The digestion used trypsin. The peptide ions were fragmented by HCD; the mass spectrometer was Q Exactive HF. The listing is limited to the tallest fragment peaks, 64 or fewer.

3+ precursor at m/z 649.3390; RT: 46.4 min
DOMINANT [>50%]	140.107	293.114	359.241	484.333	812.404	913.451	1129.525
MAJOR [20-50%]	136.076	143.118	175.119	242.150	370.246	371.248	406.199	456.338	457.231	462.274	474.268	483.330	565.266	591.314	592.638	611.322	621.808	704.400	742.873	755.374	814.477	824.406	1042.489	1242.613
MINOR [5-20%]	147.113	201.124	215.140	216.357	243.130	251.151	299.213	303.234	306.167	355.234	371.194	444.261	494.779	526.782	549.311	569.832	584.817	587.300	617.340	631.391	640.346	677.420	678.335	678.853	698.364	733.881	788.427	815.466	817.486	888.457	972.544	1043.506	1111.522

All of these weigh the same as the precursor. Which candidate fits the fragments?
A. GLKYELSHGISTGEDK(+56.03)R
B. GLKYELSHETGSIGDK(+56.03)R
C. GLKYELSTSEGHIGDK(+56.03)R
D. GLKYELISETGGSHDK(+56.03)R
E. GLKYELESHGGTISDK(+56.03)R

GLKYELISETGGSHDK(+56.03)R, labeled D. A count of matched b and y ions gives 12 for A, 13 for B, 12 for C, 23 for D and 12 for E.

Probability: 90%
Fragment assignments: Imm-Y at 136.076 | a2 at 143.118 | y1 at 175.119 | int. IS at 201.124 | int. YE at 293.114 | b3 at 299.213 | y4^2+ at 306.167 | y2 at 359.241 | int. YEL at 406.199 | b4-H2O at 444.261 | y8^2+ at 457.231 | b4 at 462.274 | y3 at 474.268 | y10^2+ at 565.266 | b5 at 591.314 | y15^3+ at 592.638 | y4 at 611.322 | y11^2+ at 621.808 | y5 at 698.364 | b6 at 704.400 | y13^2+ at 742.873 | y6 at 755.374 | y7 at 812.404 | b7 at 817.486 | y14^2+ at 824.406 | y15^2+ at 888.457 | y8 at 913.451 | y9 at 1042.489 | y10-H2O at 1111.522 | y10 at 1129.525 | y11 at 1242.613